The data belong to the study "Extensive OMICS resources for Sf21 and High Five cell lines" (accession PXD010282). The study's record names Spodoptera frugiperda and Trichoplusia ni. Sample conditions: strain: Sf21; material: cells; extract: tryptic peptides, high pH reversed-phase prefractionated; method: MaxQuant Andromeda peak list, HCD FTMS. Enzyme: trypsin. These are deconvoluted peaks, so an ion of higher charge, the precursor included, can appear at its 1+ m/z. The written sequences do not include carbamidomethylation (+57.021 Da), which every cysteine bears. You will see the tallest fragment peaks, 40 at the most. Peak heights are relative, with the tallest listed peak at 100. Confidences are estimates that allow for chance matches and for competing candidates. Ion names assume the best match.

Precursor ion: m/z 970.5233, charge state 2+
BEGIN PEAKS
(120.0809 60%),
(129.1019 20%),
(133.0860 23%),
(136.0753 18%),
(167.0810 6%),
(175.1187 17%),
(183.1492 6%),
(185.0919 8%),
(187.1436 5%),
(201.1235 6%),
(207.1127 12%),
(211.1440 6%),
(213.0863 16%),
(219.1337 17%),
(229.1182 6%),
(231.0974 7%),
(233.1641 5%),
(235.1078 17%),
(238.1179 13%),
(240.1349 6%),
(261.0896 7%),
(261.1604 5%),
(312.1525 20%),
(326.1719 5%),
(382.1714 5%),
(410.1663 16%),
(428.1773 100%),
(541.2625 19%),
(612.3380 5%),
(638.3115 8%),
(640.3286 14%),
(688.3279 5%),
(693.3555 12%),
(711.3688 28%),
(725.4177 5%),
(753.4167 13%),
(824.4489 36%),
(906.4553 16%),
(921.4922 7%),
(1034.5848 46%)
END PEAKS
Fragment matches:
- 219.13: y2 +SL
- 906.46: y9
- 211.14: b2 +LP
- 326.17: b3 +D
- 640.33: b7
- 753.42: b8 +L
- 824.45: b9 +A
- 1034.58: b11 +PL
- 201.12: y2-H2O
- 183.15: a2
- 612.34: a7
- 725.42: a8
- 312.15: internal PDV
- 428.18: internal PSAGD
- 541.26: internal PSAGDL
- 120.08: F immonium
Call: LPDVTGGLAPLPSAGDLFSL
Confidence: probable
Lower-ranked matches: none close
Chemical formula: C89H142N20O28; Calculated mass: 1939.0302 Da; Precursor error: +0.9 ppm; Bond coverage: 7 of 19; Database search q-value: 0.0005; Neutral mass: 1939.032 Da; Residues the ladder does not order: L1-P2, V4-G7, P10-L11, P12-F18, S19-L20